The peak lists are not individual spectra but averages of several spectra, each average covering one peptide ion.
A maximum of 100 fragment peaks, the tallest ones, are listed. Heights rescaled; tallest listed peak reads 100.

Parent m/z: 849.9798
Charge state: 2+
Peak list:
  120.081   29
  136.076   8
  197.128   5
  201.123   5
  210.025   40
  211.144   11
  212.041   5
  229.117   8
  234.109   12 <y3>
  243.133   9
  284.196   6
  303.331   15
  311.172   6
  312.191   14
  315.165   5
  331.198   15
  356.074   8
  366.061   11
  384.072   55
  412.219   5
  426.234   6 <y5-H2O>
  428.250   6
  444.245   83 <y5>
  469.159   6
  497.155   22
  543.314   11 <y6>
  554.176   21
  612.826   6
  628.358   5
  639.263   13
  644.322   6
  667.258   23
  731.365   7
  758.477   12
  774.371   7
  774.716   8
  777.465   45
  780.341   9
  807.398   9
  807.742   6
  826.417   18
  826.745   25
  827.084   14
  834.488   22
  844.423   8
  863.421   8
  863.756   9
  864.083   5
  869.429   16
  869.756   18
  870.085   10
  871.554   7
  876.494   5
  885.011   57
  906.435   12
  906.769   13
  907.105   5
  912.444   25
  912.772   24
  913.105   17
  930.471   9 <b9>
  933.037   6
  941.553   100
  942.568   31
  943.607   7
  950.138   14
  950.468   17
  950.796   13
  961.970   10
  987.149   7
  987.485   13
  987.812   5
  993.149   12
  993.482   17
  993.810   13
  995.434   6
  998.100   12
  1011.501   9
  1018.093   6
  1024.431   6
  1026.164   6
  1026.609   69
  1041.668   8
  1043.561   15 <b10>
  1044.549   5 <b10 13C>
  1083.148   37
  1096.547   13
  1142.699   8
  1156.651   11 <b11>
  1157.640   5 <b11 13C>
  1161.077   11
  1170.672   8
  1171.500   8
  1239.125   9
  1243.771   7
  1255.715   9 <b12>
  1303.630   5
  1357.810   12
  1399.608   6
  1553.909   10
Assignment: VITSSEVDVLLVPLTGG
Posterior probability: 0.90
Elemental formula: C76H131N17O26
Matched intensity: 11%

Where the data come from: Taxonomy: Escherichia coli. Fragmentation: HCD.